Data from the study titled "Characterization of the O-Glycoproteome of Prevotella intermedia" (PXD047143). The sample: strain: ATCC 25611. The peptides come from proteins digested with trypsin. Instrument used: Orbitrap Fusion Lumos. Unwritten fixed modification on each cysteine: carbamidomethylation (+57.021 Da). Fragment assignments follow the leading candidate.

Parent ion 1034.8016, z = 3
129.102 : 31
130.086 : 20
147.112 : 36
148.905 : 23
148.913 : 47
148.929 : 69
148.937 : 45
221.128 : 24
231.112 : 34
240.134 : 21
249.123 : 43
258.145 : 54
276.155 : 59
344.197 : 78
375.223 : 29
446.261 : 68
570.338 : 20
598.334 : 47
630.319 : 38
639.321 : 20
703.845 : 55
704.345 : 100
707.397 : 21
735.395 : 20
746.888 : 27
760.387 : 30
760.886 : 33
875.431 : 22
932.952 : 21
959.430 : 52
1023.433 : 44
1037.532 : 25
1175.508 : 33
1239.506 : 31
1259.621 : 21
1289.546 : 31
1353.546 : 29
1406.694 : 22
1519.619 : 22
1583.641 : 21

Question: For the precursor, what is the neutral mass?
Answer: Neutral mass: 3101.383 Da; formula: (m/z − 1.00728) × 3.

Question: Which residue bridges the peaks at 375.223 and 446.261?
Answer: With a residue mass of 71.037, alanine (A) matches the gap of 71.038.

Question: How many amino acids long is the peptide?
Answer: Number of residues: 27.

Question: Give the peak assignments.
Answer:
m/z 147.112: y1
m/z 276.155: y2
m/z 375.223: y3
m/z 446.261: y4
m/z 704.345: y6
m/z 1023.433: y9
m/z 1239.506: y11
m/z 1353.546: y12
m/z 1583.641: y14
m/z 249.123: b2
m/z 598.334: b5
m/z 735.395: b6
m/z 639.321: b11^2+
m/z 703.845: b12^2+
m/z 760.387: b13^2+
m/z 875.431: b15^2+
m/z 129.102: y1-18
m/z 130.086: y1-17
m/z 258.145: y2-18
m/z 959.430: y9-64
m/z 1289.546: y12-64
m/z 1175.508: y21-18^2+
m/z 231.112: b2-18
m/z 344.197: b3-18
m/z 1259.621: b11-18
m/z 630.319: b11-18^2+
m/z 221.128: a2
m/z 570.338: a5
m/z 707.397: a6
m/z 760.886: b13^2+ 13C

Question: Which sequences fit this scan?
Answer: FTIVHHNNGKEEITENTDGM(ox)DEEAVEK
Chance of being right: 0.99
Next best: none

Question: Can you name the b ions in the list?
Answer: b2, b5, b6, b11, b12, b13 and b15.

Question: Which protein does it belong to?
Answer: FtsK/SpoIIIE family cell division protein (PIOMA14_II_0668, A0A0T7APX3), residues 234 to 260 (other genes whose proteins hold it: 10).

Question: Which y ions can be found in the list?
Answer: y1, y2, y3, y4, y6, y9, y11, y12 and y14.

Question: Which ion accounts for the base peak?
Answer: Assignment for m/z 704.345: y6, i.e. the last 6 residues (EEAVEK), charge 1+.